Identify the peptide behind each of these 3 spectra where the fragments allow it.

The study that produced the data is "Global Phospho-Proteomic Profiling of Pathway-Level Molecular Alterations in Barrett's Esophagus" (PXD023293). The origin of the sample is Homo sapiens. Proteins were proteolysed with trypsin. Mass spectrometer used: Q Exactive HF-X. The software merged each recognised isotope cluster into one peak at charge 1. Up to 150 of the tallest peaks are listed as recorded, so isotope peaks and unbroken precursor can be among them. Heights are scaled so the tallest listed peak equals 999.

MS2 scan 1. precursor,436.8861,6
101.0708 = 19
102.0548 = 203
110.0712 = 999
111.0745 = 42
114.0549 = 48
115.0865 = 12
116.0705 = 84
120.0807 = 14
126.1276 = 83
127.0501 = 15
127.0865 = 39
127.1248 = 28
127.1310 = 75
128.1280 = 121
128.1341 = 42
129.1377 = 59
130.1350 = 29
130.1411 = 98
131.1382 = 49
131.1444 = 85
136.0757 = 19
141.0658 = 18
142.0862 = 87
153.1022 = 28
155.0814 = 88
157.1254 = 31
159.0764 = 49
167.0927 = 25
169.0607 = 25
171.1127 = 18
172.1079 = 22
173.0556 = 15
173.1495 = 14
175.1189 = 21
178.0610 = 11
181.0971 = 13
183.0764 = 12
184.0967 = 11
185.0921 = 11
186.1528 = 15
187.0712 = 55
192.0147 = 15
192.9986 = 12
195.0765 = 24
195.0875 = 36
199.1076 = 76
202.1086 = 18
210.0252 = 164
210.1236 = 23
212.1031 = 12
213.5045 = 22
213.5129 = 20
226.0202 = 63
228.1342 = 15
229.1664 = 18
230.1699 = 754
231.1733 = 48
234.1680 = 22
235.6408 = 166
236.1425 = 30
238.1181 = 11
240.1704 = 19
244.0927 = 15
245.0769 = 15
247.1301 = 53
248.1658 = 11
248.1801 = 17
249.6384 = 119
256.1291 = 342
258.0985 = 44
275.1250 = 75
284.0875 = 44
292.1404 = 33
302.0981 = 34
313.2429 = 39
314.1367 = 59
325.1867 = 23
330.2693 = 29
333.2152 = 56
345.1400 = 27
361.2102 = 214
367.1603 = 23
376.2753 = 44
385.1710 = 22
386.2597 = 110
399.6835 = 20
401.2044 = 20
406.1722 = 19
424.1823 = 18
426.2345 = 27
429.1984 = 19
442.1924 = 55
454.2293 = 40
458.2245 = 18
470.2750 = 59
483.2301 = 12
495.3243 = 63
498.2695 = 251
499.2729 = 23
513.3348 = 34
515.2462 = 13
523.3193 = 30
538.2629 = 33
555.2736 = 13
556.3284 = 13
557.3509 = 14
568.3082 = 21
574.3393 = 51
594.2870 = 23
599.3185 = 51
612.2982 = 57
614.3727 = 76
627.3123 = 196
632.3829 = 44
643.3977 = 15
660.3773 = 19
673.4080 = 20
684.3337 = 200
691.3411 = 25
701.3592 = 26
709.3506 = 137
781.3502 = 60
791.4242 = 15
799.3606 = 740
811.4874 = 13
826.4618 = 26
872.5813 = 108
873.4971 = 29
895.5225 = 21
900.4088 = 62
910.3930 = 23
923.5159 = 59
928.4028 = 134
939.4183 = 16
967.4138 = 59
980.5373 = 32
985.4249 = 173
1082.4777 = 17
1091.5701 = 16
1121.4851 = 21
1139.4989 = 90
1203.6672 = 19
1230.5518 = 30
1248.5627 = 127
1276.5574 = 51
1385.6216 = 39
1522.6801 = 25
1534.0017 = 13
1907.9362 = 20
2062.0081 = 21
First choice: [+229.1629]-MHEGDEGPGHHHK[+229.1629]PGLGEGT[-18.0106]P 80%; or [+229.1629]-MHEGDEGPGHHHK[+229.1629]PGLGE[-18.0106]GTP 10%
Localization is not certain.
Organism: Homo sapiens | Observed mass: 2615.273 Da
Peak assignments, assuming the first:
116.0705  y1
199.1076  y2
256.1291  y3
385.1710  y4
442.1924  y5
555.2736  y6
612.2982  y7
709.3506  y8
1203.6672  y10
361.2102  b1
498.2695  b2
249.6384  b2^2+
627.3123  b3
684.3337  b4
799.3606  b5
928.4028  b6
985.4249  b7
1082.4777  b8
1139.4989  b9
1276.5574  b10
1907.9362  b13
2062.0081  b15
181.0971  y2-H2O
238.1181  y3-H2O
367.1603  y4-H2O
424.1823  y5-H2O
594.2870  y7-H2O
691.3411  y8-H2O
781.3502  b5-H2O
910.3930  b6-H2O
967.4138  b7-H2O
1121.4851  b9-H2O
333.2152  a1
470.2750  a2
599.3185  a3
900.4088  a6
1248.5627  a10
127.0865  internal GP-CO
141.0658  internal GT[-18.0106]
155.0814  internal GP
159.0764  internal EG-CO
167.0927  internal GH-CO
169.0607  internal EG-H2O
171.1127  internal GL
173.0556  internal GD
187.0712  internal EG
195.0875  internal GH
212.1031  internal GPG
228.1342  internal GLG
244.0927  internal GEG
245.0769  internal DE
247.1301  internal HH-CO
275.1250  internal HH
284.0875  internal EGD-H2O
292.1404  internal PGH
302.0981  internal EGD
325.1867  internal PGLG
429.1984  internal PGHH
454.2293  internal PGLGE
495.3243  internal HK[+229.1629]
632.3829  internal HHK[+229.1629]
923.5159  internal PGHHHK[+229.1629]
102.0548  immonium E
110.0712  immonium H
230.1699  cleaved tag
126.1276  tag reporter
127.1248  tag reporter
127.1310  tag reporter
128.1280  tag reporter
128.1341  tag reporter
129.1377  tag reporter
130.1350  tag reporter
130.1411  tag reporter
131.1382  tag reporter
131.1444  tag reporter
111.0745  immonium H M+1
231.1733  cleaved tag M+1
499.2729  b2 M+1

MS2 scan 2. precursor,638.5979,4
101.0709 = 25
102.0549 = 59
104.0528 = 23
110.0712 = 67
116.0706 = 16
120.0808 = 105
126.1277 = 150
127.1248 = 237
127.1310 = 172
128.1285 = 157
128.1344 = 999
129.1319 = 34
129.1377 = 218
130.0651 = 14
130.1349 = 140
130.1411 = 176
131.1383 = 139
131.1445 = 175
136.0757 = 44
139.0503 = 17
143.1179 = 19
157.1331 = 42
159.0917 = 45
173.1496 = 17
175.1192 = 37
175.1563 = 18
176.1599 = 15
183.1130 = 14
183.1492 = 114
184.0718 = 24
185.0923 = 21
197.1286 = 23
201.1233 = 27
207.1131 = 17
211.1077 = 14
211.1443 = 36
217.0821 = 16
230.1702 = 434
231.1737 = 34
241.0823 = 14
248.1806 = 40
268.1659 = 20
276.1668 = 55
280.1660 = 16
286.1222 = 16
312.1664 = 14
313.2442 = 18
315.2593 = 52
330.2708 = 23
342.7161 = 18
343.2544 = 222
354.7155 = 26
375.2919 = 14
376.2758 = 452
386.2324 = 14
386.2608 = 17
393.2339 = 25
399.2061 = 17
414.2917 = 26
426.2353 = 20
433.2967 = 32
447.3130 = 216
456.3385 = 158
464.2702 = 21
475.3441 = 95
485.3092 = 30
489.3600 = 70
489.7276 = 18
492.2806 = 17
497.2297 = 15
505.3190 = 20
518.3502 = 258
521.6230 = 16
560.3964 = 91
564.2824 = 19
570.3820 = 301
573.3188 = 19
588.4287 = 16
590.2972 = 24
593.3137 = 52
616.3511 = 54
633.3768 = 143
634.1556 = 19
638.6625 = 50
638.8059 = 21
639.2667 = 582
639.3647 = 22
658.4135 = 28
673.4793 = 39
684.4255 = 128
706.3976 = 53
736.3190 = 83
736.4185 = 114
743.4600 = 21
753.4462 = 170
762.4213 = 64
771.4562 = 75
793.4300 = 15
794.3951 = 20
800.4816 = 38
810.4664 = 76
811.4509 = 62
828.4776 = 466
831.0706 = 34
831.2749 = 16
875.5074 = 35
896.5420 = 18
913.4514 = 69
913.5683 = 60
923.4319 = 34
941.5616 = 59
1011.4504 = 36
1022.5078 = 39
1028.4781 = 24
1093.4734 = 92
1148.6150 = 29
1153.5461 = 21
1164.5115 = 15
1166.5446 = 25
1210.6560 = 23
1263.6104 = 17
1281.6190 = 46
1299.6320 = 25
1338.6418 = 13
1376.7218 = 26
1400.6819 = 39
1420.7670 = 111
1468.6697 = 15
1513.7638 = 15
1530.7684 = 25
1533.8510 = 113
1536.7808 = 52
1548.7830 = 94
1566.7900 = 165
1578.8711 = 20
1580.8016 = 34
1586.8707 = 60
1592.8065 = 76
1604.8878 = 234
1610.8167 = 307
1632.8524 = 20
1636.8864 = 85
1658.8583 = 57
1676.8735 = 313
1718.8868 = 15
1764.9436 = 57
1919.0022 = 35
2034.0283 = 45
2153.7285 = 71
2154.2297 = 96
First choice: [+229.1629]-ILNNSGLPITSAIDLEDAAK[+229.1629] with a calcium ion in place of two protons (+37.947 Da) (unlocalised) 90%
Organism: Homo sapiens | Observed mass: 2550.362 Da
Peak assignments:
376.2758  y1
447.3130  y2
518.3502  y3
633.3768  y4
762.4213  y5
875.5074  y6
1028.4781  y7
1299.6320  y10
1400.6819  y11
1513.7638  y12
1610.8167  y13
343.2544  b1
456.3385  b2
570.3820  b3
684.4255  b4
771.4562  b5
828.4776  b6
941.5616  b7
1676.8735  b14
1919.0022  b16
2034.0283  b17
616.3511  y4-NH3
1011.4504  y7-NH3
1281.6190  y10-H2O
1592.8065  y13-H2O
753.4462  b5-H2O
810.4664  b6-H2O
811.4509  b6-NH3
1658.8583  b14-H2O
315.2593  a1
743.4600  a5
800.4816  a6
913.5683  a7
183.1492  internal LP-CO
211.1443  internal LP
268.1659  internal GLP
102.0549  immonium E
230.1702  cleaved tag
126.1277  tag reporter
127.1248  tag reporter
127.1310  tag reporter
128.1285  tag reporter
128.1344  tag reporter
129.1319  tag reporter
129.1377  tag reporter
130.1349  tag reporter
130.1411  tag reporter
131.1383  tag reporter
131.1445  tag reporter
231.1737  cleaved tag M+1

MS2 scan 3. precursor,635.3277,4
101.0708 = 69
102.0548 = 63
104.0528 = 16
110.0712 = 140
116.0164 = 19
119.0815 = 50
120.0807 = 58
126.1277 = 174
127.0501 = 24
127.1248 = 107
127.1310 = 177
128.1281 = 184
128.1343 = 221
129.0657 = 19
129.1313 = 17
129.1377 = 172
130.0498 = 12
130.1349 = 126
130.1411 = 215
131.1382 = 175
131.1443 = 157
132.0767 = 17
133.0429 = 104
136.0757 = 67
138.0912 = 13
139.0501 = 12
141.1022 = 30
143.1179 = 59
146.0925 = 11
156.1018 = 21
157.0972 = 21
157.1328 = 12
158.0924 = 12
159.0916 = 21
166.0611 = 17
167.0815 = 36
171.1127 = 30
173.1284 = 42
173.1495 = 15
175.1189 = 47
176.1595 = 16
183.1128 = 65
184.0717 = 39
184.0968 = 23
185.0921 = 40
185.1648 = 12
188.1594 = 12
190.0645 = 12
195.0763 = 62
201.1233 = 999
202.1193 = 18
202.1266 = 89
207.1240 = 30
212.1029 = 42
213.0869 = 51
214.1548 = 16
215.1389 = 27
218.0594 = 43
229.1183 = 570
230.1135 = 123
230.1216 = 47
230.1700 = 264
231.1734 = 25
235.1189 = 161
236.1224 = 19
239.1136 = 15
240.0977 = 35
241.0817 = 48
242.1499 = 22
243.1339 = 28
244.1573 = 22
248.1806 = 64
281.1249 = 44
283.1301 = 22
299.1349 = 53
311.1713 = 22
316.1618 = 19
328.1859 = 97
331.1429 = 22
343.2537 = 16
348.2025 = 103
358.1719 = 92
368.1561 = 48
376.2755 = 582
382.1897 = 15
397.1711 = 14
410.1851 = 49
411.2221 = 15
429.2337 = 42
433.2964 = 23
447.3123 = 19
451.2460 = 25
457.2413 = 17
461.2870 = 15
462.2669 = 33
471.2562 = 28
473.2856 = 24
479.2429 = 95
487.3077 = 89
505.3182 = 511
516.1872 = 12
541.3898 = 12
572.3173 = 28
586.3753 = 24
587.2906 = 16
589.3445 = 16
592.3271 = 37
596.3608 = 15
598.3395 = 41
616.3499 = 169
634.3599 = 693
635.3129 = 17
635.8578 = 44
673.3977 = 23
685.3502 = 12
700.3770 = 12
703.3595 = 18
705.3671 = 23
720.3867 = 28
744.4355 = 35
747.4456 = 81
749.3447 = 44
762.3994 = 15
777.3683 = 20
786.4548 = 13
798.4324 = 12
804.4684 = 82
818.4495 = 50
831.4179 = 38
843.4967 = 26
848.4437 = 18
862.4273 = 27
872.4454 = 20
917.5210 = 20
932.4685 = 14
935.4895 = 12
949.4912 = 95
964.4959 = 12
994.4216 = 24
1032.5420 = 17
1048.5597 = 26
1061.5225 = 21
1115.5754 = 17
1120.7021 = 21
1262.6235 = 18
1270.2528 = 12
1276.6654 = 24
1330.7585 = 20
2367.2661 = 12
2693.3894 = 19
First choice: DLVTQQLPHLMPSNC[+57.0215]GLEEK[+229.1629] 90%
Explained intensity: 71% | Backbone bonds with an ion: 12 of 19 | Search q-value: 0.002 | Organism: Homo sapiens | Observed mass: 2537.282 Da
Peak assignments:
376.2755  y1
505.3182  y2
747.4456  y4
804.4684  y5
964.4959  y6
1262.6235  y9
229.1183  b2
328.1859  b3
429.2337  b4
685.3502  b6
798.4324  b7
1032.5420  b9
1276.6654  b11
487.3077  y2-H2O
244.1573  y2-H2O^2+
616.3499  y3-H2O
786.4548  y5-H2O
1061.5225  y7-NH3
862.4273  y13-NH3^2+
411.2221  b4-H2O
201.1233  a2
143.1179  internal GL-CO
157.0972  internal PS-CO
167.0815  internal PS-H2O
171.1127  internal GL
185.0921  internal PS
190.0645  internal C[+57.0215]G-CO
202.1193  internal TQ-CO
207.1240  internal PH-CO
212.1029  internal TQ-H2O
214.1548  internal QL-CO
215.1389  internal LE-CO
218.0594  internal C[+57.0215]G
230.1135  internal TQ
235.1189  internal PH
242.1499  internal QL
243.1339  internal LE
281.1249  internal PSN-H2O
299.1349  internal PSN
331.1429  internal C[+57.0215]GL
348.2025  internal LPH
358.1719  internal TQQ
382.1897  internal HLM
457.2413  internal VTQQ
461.2870  internal LPHL
471.2562  internal TQQL
479.2429  internal PHLM
516.1872  internal PSNC[+57.0215]G
101.0708  immonium Q
102.0548  immonium E
104.0528  immonium M
110.0712  immonium H
133.0429  immonium C(cam)
230.1700  cleaved tag
126.1277  tag reporter
127.1248  tag reporter
127.1310  tag reporter
128.1281  tag reporter
128.1343  tag reporter
129.1313  tag reporter
129.1377  tag reporter
130.1349  tag reporter
130.1411  tag reporter
131.1382  tag reporter
131.1443  tag reporter
202.1266  a2 M+1
230.1216  b2 M+1
231.1734  cleaved tag M+1
236.1224  internal PH M+1